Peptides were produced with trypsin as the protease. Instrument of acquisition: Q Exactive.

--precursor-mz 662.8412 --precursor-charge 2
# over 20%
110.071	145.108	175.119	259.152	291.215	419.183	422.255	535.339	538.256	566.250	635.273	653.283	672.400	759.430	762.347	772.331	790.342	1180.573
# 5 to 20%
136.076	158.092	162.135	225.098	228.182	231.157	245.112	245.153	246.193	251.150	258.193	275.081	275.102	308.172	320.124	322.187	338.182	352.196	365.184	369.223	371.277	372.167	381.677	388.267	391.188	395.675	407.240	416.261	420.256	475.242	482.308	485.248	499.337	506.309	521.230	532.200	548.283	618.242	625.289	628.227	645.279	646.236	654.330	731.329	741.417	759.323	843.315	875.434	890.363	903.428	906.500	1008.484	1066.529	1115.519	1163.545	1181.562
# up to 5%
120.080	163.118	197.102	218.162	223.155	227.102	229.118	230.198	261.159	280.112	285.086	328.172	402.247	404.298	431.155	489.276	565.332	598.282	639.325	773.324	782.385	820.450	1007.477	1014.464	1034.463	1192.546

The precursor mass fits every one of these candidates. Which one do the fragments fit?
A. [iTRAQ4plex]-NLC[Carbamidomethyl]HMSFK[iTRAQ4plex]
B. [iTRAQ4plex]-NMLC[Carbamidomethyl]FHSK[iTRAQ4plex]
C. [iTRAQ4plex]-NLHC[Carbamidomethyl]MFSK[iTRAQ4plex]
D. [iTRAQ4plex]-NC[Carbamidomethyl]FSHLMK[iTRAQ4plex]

D ([iTRAQ4plex]-NC[Carbamidomethyl]FSHLMK[iTRAQ4plex]). How many b and y ions match? 4 for A, 4 for B, 4 for C and 15 for D.

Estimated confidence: confident
Ions assigned: immonium H (110.071), immonium F (120.080), tag ion (145.108), int(SH-CO) (197.102), int(HL-CO) (223.155), int(SH) (225.098), a1+ (231.157), int(HL) (251.150), b1+ (259.152), y1+ (291.215), int(SHL) (338.182), int(FSH) (372.167), a2+ (391.188), b5++ (395.675), b2+ (419.183), y2+ (422.255), int(FSHL) (485.248), int(C[Carbamidomethyl]FSH) (532.200), y3+ (535.339), a3+ (538.256), b3+ (566.250), a4+ (625.289), b4-H2O+ (635.273), b4+ (653.283), precursor-NH3++ (654.330), y4+ (672.400), y5-H2O+ (741.417), y5+ (759.430), a5+ (762.347), b5-H2O+ (772.331), b5+ (790.342), a6+ (875.434), b6+ (903.428), y6+ (906.500), b7+ (1034.463), y7+ (1066.529)